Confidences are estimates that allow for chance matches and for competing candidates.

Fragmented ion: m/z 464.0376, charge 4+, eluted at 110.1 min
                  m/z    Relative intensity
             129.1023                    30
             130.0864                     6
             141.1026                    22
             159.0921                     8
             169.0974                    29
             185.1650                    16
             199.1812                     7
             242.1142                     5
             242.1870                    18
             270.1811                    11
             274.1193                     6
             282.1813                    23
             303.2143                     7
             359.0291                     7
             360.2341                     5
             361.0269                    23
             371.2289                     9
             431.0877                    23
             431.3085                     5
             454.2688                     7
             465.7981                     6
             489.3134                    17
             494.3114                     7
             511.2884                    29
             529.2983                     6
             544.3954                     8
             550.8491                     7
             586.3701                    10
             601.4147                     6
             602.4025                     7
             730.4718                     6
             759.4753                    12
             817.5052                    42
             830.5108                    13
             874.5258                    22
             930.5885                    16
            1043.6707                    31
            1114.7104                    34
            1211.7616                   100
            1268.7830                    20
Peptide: (+57.02)-VLTTGLPALISWIKRK, probability 0.40
Precursor neutral mass: 1852.121 Da
Fragment annotation: 303.2143 (y_2), 431.3085 (y_3), 544.3954 (y_4), 730.4718 (y_5), 817.5052 (y_6), 930.5885 (y_7), 465.7981 (y_7(2+)), 1043.6707 (y_8), 1114.7104 (y_9), 1211.7616 (y_10), 270.1811 (b_2), 371.2289 (b_3), 529.2983 (b_5), 130.0864 (y_1-NH3), 454.2688 (b_4-H2O), 511.2884 (b_5-H2O), 129.1023 (a_1), 242.1870 (a_2), 141.1026 (int. PA-CO), 169.0974 (int. PA), 274.1193 (int. SW), 282.1813 (int. LPA), 159.0921 (imm. W)

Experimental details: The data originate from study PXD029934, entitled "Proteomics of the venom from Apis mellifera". The origin of the sample is Apis mellifera. Enzymatic digestion was performed using trypsin. The instrument used was Q Exactive HF-X.